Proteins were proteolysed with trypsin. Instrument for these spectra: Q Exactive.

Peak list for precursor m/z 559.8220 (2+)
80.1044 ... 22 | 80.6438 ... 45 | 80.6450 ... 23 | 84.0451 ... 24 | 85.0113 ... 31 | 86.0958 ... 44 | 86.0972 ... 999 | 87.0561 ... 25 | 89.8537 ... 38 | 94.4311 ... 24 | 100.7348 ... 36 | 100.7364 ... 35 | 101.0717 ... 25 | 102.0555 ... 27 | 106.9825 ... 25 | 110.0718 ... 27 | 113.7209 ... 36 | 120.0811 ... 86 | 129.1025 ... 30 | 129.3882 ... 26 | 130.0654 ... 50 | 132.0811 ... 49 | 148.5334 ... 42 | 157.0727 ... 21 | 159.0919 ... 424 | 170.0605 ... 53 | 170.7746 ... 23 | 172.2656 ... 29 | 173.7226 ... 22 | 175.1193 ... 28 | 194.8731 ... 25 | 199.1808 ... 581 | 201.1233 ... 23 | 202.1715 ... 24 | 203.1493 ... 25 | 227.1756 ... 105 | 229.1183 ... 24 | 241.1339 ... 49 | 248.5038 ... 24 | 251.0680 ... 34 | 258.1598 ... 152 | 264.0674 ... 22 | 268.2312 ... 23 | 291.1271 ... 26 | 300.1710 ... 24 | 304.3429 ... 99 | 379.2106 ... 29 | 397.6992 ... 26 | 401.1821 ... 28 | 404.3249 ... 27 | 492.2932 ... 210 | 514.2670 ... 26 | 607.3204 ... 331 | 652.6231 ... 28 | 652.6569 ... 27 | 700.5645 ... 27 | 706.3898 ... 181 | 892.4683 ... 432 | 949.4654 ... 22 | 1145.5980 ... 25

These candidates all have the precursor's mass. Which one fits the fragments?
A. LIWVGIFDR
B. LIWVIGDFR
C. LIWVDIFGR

LIWVDIFGR, candidate C. How many b and y ions match? 5 for A, 5 for B and 7 for C.

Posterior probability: 0.99
Peak identities:
199.1808 → a2
892.4683 → y7
159.0919 → imm W
607.3204 → y5
492.2932 → y4
706.3898 → y6
227.1756 → b2
120.0811 → imm F
86.0958 → imm L/I
379.2106 → y3
175.1193 → y1
401.1821 → int. WVD
514.2670 → int. IWVD
229.1183 → int. DI
300.1710 → int. IW
201.1233 → int. DI-CO